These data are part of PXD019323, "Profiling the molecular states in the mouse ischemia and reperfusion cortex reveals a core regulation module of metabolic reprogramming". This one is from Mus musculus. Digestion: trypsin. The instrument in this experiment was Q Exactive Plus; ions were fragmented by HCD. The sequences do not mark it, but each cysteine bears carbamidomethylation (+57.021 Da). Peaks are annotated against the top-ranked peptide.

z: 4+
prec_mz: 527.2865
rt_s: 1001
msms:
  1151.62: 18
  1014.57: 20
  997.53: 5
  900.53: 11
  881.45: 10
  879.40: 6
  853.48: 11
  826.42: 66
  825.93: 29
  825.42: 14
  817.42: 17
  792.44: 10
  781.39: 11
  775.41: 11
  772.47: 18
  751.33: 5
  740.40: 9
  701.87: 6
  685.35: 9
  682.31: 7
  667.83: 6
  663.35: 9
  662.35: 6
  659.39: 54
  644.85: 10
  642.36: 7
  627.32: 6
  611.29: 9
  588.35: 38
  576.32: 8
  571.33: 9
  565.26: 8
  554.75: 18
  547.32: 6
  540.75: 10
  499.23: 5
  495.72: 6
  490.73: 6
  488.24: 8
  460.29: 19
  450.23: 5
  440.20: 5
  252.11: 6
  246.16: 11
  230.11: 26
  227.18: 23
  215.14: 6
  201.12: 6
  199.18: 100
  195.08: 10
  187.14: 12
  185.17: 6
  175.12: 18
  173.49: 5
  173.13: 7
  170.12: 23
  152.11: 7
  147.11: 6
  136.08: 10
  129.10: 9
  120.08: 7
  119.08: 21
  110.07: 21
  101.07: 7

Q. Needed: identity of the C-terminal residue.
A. Arginine, symbol R.

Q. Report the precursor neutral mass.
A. 2105.117 Da. Working: subtract the proton mass 1.00728 from the m/z, then multiply by 4.

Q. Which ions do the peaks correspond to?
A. 175.12 = y_1, 246.16 = y_2, 460.29 = y_3, 588.35 = y_4, 659.39 = y_5, 772.47 = y_6, 900.53 = y_7, 1014.57 = y_8, 1151.62 = y_9, 576.32 = y_9^2, 644.85 = y_10^2, 701.87 = y_11^2, 775.41 = y_12^2, 825.93 = y_13^2, 627.32 = y_15^3, 227.18 = b_2, 667.83 = b_11^2, 642.36 = y_5-NH3, 997.53 = y_8-NH3, 817.42 = y_13-NH3^2, 881.45 = y_14-NH3^2, 199.18 = a_2, 187.14 = int(IT-CO), 215.14 = int(IT), 230.11 = int(TQ), 252.11 = int(NH), 101.07 = Imm-Q, 110.07 = Imm-H, 120.08 = Imm-F

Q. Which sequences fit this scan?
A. LITQTFNHHNQLAQK(+86.04)AR
How sure: 0.90

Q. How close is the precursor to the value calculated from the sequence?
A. Taking 527.2855 as the calculated m/z, the error equals +1.8 ppm.

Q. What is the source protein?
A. Nuclear migration protein nudC (Nudc, O35685), residues 54 to 70.